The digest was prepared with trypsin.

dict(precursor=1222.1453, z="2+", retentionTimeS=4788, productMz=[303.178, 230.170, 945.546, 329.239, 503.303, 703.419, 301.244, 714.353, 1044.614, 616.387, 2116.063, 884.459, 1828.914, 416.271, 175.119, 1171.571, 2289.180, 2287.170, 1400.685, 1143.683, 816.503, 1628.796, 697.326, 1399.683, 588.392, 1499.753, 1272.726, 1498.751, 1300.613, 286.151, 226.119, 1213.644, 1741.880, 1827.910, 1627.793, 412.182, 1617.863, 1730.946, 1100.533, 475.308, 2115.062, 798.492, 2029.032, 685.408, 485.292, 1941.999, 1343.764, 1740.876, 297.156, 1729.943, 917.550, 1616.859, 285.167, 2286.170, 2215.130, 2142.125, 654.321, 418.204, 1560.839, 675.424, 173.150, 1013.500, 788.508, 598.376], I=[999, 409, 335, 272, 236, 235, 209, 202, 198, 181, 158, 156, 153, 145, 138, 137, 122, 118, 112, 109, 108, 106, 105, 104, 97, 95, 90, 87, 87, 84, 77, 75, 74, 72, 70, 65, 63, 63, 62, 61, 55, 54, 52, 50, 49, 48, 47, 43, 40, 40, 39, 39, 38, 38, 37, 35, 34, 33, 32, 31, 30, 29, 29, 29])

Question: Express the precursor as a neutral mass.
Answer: From (m/z − 1.00728) × 2 we get 2442.276 Da.

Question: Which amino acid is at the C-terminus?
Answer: Arginine [R].

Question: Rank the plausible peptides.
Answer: (+229.16)-VSSLSLEVVEASEGLPQADQR - 0.99

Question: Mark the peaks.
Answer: 303.18 -> y2, 230.17 -> intact tag, 945.55 -> b7, 329.24 -> b1, 503.30 -> b3, 703.42 -> b5, 301.24 -> a1, 714.35 -> y6, 1044.61 -> b8, 616.39 -> b4, 884.46 -> y8, 1828.91 -> y17 M+1, 416.27 -> b2, 175.12 -> y1, 1171.57 -> y11, 1400.69 -> y13 M+1, 1143.68 -> b9, 816.50 -> b6, 1628.80 -> y15 M+1, 697.33 -> y6-17, 1399.68 -> y13, 588.39 -> a4, 1499.75 -> y14 M+1, 1272.73 -> b10, 1498.75 -> y14, 1300.61 -> y12, 286.15 -> y2-17, 226.12 -> internal PQ, 1213.64 -> parent-17^2, 1741.88 -> y16 M+1, 1827.91 -> y17, 1627.79 -> y15, 412.18 -> internal PQAD, 1617.86 -> b14 M+1, 1730.95 -> b15 M+1, 1100.53 -> y10, 475.31 -> a3, 2115.06 -> y20, 798.49 -> b6-18, 685.41 -> b5-18, 485.29 -> b3-18, 1343.76 -> b11, 1740.88 -> y16, 297.16 -> internal PQA, 1729.94 -> b15, 917.55 -> a7, 1616.86 -> b14, 285.17 -> y2-18, 418.20 -> y3, 675.42 -> a5, 1013.50 -> y9, 788.51 -> a6, 598.38 -> b4-18